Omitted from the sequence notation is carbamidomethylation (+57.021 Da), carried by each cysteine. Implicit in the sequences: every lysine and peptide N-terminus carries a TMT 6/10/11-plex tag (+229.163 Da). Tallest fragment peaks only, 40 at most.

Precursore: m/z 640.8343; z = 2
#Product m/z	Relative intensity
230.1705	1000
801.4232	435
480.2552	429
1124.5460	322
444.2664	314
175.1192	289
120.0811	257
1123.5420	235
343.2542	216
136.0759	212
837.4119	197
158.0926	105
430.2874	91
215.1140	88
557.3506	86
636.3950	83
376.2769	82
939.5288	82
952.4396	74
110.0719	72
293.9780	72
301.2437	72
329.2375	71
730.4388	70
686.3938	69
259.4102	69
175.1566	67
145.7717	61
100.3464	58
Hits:
- VDLEDFTGR [near certain, 99%]
Chemical formula: C53[13C]4H90N13[15N]O19 | Precursor error: -5.5 ppm | Share of listed intensity explained: 66% | Observed mass: 1279.654 Da | Residues whose order the peaks leave open: F6-G8
Marked peaks:
immonium F: 120.08
y1-NH3: 158.09
y1: 175.12
y2-NH3: 215.11
cleaved tag: 230.17
a1: 301.24
b1: 329.24
b2: 444.27
y4: 480.26
b3: 557.35
b4: 686.39
b5: 801.42
y7: 837.41
y8: 952.44

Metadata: Sample: Danio rerio. Experimental condition: material: testis; time: 21 days exposure. Digestion protease: trypsin. The measurements were made on Q Exactive.